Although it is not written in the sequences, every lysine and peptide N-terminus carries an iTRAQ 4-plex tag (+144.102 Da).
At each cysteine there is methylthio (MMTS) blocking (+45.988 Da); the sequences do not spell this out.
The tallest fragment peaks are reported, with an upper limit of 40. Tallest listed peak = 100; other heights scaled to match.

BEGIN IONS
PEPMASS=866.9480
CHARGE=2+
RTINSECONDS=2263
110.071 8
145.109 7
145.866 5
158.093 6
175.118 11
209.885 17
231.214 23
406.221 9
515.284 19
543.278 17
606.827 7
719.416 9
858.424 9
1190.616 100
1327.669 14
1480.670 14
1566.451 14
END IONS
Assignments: y1 +R at 175.118, y11 at 1190.616, y12 +H at 1327.669, b2 +FN at 406.221, b3 +H at 543.278, y1-NH3 at 158.093, a3 at 515.284, p-NH3++ at 858.424, immonium H at 110.071, whole tag at 145.109
Proposed peptide: FNHPEIFNAVASSR, weak

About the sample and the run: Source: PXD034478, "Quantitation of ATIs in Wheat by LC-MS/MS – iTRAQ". The study's record names Triticum aestivum and Triticum turgidum subsp. durum. Recorded for this sample: material: wholemeal flour (grain); extract: total extractable protein (50% 1-propanol, Tris-HCl, DTT), tryptic peptides; itraq mix: control cultivar (114, 116) and ATI-silenced line (115, 117). Proteins were proteolysed with trypsin. Run on Q Exactive HF.